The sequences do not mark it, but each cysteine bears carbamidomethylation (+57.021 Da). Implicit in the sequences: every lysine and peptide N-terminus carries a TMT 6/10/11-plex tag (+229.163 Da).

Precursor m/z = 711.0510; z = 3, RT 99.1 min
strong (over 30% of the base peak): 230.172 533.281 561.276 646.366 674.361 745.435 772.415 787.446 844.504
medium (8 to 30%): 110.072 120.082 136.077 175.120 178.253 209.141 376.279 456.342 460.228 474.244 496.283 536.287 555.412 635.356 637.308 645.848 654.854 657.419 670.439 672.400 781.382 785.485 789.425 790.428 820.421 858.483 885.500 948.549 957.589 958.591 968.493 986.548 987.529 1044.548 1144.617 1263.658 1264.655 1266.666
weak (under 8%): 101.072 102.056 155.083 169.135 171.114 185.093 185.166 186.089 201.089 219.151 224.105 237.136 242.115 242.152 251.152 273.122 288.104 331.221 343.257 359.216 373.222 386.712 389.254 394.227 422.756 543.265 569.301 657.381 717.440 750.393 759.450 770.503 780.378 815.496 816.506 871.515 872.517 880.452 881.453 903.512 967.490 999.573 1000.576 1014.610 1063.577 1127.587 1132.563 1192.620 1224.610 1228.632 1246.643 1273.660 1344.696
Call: DDTLLAEGTTIHVFVDR (very high)
Formula: C91[13C]4H152N23[15N]O31; Calculated monoisotopic mass: 2130.1160 Da; Intensity explained: 46%; Cleavages seen: 13 of 16; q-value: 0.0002; Residues the ladder does not order: D1-D2, F14-D16
What each peak is: 102.056 -> immonium E | 110.072 -> immonium H | 120.082 -> immonium F | 175.120 -> y1 | 230.172 -> tag ion | 273.122 -> y2-NH3 | 386.712 -> y6 2+ | 460.228 -> b2 | 533.281 -> a3 | 536.287 -> y4 | 543.265 -> b3-H2O | 561.276 -> b3 | 635.356 -> y5 | 646.366 -> a4 | 674.361 -> b4 | 759.450 -> a5 | 772.415 -> y6 | 787.446 -> b5 | 789.425 -> b13-H2O 2+ | 858.483 -> b6 | 885.500 -> y7 | 986.548 -> y8 | 987.529 -> b7 | 1044.548 -> b8 | 1127.587 -> b9-H2O | 1144.617 -> y10 | 1228.632 -> b10-H2O | 1246.643 -> b10 | 1273.660 -> y11 | 1344.696 -> y12

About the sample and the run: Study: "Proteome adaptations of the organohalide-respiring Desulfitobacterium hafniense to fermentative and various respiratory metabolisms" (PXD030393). Species of origin: Desulfitobacterium hafniense DCB-2. Recorded for this sample: strain: DCB-2; material: cells; extract: OFF-Gel peptide fraction; fraction: 01. Protein cleavage by trypsin. Tandem mass spectra were obtained on Orbitrap Fusion Lumos by means of HCD fragmentation.